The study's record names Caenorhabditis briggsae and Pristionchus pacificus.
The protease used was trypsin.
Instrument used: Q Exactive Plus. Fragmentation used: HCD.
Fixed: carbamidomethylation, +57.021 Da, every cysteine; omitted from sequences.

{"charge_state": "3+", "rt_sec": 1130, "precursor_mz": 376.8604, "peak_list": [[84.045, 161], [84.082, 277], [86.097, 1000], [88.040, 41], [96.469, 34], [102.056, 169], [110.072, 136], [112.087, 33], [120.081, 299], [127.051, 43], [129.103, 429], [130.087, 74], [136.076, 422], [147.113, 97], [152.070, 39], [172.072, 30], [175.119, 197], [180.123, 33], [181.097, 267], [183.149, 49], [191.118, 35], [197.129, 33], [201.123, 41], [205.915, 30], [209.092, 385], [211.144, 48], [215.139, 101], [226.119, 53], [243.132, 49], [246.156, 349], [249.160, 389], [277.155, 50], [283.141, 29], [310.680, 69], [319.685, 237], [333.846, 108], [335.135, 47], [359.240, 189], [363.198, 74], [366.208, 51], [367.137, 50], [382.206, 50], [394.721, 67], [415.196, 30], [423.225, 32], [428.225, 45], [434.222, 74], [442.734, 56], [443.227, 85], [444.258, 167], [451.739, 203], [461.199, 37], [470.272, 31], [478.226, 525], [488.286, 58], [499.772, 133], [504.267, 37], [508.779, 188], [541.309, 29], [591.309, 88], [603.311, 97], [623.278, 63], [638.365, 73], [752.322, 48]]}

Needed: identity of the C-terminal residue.
Arginine [R].

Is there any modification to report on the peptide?
None to report.

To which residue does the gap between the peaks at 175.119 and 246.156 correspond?
Subtraction gives 71.037, which matches the residue mass of alanine (A) (71.037).

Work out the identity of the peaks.
y1+ (175.119), y2+ (246.156), y3+ (359.240), y3++ (180.123), y4+ (488.286), y5+ (603.311), y6++ (366.208), y7++ (423.225), y8++ (451.739), y9+++ (333.846), y4-H2O+ (470.272), y8-H2O++ (442.734), y8-NH3++ (443.227), b2-H2O+ (209.092), b6-H2O+ (623.278), b7-H2O+ (752.322), a1+ (102.056), int(GNKD) (415.196), imm. E-H2O (84.045), imm. K-NH3 (84.082), imm. L/I (86.097), imm. D (88.040), imm. R-NH3 (112.087)

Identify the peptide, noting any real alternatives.
EPGNKDELAR 0.99